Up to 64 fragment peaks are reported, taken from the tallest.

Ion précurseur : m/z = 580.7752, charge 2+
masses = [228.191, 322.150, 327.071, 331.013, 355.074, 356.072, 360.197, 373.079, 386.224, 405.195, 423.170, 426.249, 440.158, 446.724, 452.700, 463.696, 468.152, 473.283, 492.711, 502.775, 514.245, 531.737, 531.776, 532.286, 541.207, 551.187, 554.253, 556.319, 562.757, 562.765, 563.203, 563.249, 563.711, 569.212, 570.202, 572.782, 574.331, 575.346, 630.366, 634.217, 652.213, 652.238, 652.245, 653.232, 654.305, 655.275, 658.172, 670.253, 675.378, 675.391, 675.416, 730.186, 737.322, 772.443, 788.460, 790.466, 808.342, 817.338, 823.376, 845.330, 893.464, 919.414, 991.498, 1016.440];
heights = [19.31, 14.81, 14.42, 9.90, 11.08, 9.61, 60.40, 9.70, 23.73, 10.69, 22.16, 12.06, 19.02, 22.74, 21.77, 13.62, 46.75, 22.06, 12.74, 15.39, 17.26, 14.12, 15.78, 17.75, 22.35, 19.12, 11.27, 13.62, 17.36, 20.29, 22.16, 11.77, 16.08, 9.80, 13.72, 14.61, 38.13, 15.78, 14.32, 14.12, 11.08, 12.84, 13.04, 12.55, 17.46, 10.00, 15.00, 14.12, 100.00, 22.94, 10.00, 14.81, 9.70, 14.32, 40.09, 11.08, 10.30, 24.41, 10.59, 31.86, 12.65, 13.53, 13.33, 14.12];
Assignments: y3 (360.20), y4 (473.28), y5 (574.33), y6 (675.38), y7 (788.46), b2 (373.08), y5-H2O (556.32), y7-NH3++ (386.22), b3-H2O (468.15), b5-H2O (670.25)
Peptide: EY[Phospho]LTTLGQR
Estimated confidence: 99%
Modifications: phosphorylation on Y2
Precursor mass error: +7.2 ppm
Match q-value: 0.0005
Taxon: Homo sapiens
Observed mass: 1159.536 Da

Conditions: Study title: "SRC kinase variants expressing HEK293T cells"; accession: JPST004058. Sample from Homo sapiens. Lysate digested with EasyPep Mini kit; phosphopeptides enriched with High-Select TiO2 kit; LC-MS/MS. Sample conditions: strain: HEK293T; material: cell lysate; extract: TiO2 phosphopeptide enrichment. The digestion used trypsin.